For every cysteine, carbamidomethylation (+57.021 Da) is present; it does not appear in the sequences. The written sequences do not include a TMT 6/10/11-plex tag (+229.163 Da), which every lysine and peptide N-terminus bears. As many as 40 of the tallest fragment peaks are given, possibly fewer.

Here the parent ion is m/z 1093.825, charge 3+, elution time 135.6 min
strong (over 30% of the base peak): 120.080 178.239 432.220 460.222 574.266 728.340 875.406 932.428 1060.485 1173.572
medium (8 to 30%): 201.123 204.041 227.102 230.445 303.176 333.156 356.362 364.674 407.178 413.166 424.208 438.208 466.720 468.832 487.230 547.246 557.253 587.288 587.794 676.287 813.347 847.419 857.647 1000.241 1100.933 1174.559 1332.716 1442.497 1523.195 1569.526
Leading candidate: DDNPGFGQLVTPEADAMCTAFHEN(deam)EQR 90%
Modifications: deamidation on N24
Chemical formula: C135[13C]4H208N37[15N]O50S2
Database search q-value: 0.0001
From protein: Albumin (ALB, P49064)
Position in protein: 131-157
Organism: Felis catus
Measured neutral mass: 3278.453 Da
Order taken from the database: D1-D2, P4-G5, V10-F21, Q26-R27
Matched peaks: 303.176 = y2 | 432.220 = y3 | 547.246 = y4 | 676.287 = y5 | 813.347 = y6 | 407.178 = y6++ | 460.222 = b2 | 574.266 = b3 | 728.340 = b5 | 875.406 = b6 | 932.428 = b7 | 1060.485 = b8 | 1173.572 = b9 | 201.123 = internal-VT | 227.102 = internal-PE | 333.156 = internal-FGQ | 413.166 = internal-PEAD | 487.230 = internal-PGFGQ | 120.080 = imm(F)

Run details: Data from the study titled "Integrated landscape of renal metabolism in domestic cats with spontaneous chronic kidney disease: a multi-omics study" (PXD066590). Sample species: Felis catus. For digestion, trypsin was used. MS used: Orbitrap Fusion Lumos.